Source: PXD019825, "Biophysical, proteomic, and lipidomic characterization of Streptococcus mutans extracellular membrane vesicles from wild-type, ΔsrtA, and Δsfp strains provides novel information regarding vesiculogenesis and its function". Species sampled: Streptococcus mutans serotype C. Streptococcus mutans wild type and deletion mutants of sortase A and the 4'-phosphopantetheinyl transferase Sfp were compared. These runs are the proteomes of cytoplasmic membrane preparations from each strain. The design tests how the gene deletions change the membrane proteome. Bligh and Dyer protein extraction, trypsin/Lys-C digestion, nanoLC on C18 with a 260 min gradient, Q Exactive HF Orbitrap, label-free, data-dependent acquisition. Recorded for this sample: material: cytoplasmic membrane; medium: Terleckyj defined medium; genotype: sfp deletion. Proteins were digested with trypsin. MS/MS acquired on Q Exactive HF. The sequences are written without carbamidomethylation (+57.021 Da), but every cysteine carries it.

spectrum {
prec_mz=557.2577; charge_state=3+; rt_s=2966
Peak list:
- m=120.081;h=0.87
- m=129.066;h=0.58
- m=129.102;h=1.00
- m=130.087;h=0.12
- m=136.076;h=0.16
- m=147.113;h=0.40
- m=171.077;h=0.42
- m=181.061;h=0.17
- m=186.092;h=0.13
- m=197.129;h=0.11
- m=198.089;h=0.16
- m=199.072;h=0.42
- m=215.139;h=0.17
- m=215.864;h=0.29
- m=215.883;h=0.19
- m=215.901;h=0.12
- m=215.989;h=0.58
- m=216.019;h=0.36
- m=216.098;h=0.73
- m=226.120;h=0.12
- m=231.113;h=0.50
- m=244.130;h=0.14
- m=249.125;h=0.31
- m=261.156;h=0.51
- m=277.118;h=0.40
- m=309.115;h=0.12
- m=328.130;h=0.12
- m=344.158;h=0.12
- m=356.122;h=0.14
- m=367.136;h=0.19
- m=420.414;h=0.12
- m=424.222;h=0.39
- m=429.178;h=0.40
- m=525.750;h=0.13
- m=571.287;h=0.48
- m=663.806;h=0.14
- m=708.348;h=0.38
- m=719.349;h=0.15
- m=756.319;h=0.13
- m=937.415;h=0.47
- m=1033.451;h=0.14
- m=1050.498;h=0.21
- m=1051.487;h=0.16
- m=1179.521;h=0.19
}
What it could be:
1. TNQFEINDHFYNK [99%]
Modified residues: none; Molecular formula: C75H104N20O24; Theoretical neutral mass: 1668.7532 Da; Mass error: -1.2 ppm; Bonds covered: 9 of 12
Fragment matches: 120.08 [imm. F] | 129.10 [y1-H2O] | 130.09 [y1-NH3] | 136.08 [imm. Y] | 147.11 [y1] | 198.09 [b2-H2O] | 199.07 [b2-NH3] | 216.10 [b2] | 244.13 [y2-NH3] | 249.13 [internal-FE-CO] | 261.16 [y2] | 277.12 [internal-FE] | 344.16 [b3] | 367.14 [internal-NDH] | 424.22 [y3] | 525.75 [y8++] | 571.29 [y4] | 663.81 [y10++] | 708.35 [y5] | 937.42 [y7] | 1050.50 [y8]